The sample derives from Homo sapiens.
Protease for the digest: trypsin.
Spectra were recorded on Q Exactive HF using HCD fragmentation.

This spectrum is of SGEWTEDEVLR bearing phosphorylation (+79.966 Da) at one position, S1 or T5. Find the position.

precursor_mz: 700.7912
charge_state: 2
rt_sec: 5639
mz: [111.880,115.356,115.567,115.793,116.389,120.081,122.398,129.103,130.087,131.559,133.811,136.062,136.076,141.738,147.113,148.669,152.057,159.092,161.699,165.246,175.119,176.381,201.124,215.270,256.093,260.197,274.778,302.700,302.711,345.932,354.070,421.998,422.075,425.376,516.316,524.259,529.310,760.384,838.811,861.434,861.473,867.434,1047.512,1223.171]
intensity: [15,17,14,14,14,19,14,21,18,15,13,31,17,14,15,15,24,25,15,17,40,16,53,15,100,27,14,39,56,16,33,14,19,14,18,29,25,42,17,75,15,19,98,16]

S1 is the modified position, so the peptide reads S(+79.97)GEWTEDEVLR. Judged by b3 at 354.070, y7 at 861.434 and y8 at 1047.512, the fit is to S1 and not to T5.

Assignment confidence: 99%
Labelled peaks: y1 = 175.12; y4 = 516.32; y6 = 760.38; y7 = 861.43; y8 = 1047.51; y8 2+ = 524.26; b3 = 354.07; b3-H3PO4 = 256.09; imm(W) = 159.09